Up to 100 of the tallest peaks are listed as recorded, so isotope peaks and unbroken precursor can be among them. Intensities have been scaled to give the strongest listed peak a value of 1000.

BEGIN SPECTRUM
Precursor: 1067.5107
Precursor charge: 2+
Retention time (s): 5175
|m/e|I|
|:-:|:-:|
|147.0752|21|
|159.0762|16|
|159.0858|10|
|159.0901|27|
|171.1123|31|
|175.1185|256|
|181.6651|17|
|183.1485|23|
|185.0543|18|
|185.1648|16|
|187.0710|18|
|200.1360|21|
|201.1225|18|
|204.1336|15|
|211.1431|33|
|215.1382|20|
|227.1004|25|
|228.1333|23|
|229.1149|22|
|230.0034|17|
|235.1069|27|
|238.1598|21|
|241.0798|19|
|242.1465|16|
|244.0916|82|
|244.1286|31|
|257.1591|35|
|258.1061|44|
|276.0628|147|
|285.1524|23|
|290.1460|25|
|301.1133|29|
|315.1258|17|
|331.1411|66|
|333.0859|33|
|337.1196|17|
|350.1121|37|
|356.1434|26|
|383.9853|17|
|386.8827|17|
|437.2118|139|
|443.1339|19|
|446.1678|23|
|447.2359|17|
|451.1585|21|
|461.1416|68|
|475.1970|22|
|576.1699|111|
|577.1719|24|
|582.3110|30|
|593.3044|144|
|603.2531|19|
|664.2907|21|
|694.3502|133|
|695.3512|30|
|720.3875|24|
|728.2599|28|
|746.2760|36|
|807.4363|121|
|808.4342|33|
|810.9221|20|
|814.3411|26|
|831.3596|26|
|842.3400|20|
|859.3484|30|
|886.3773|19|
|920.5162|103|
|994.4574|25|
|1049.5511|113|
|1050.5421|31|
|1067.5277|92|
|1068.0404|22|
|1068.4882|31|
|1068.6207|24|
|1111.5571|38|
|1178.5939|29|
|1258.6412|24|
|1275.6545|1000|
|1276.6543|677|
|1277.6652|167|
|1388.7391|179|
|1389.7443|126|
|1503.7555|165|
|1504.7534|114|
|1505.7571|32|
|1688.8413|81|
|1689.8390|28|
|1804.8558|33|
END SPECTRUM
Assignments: 175.1185: y1 | 290.1460: y2 | 437.2118: y3 | 593.3044: y5 | 694.3502: y6 | 807.4363: y7 | 920.5162: y8 | 1049.5511: y9 | 1178.5939: y10 | 1275.6545: y11 | 1388.7391: y12 | 1503.7555: y13 | 1688.8413: y15 | 171.1123: b2 | 331.1411: b3 | 446.1678: b4 | 746.2760: b7 | 859.3484: b8 | 1258.6412: y11-17 | 728.2599: b7-18 | 842.3400: b8-17 | 831.3596: a8 | 159.0762: internal TG | 183.1485: internal LP-28 | 211.1431: internal LP | 215.1382: internal LT | 227.1004: internal PE | 244.0916: internal QD | 276.0628: internal C(cam)D | 301.1133: internal DGQ | 333.0859: internal C(cam)DG | 356.1434: internal PEE | 461.1416: internal C(cam)DGQ | 582.3110: internal PEELL | 695.3512: y6 iso1 | 808.4342: y7 iso1 | 1276.6543: y11 iso1 | 1277.6652: y11 iso2 | 1389.7443: y12 iso1 | 1504.7534: y13 iso1 | 1505.7571: y13 iso2 | 1689.8390: y15 iso1
Proposed peptide: GIC(cam)DGQDLPEELLTGVFDR
Certainty: very high, 99%
Mods: carbamidomethylation on C3
Mass error: +0.9 ppm
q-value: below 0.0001
Protein match: SEC7 domain-containing protein (PTTT1_LOCUS23161, A0A8J9X405)
Protein positions: 206-224
Measured neutral mass: 2133.007 Da
Order not fixed by the main ion series: G1-I2, G5-Q6, G15-V16

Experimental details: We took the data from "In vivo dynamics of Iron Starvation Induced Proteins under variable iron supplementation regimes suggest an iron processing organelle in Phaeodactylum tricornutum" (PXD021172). The sample was sourced from Phaeodactylum tricornutum. The sample: material: cells. The protease here was trypsin. Instrument for these spectra: Q Exactive Plus.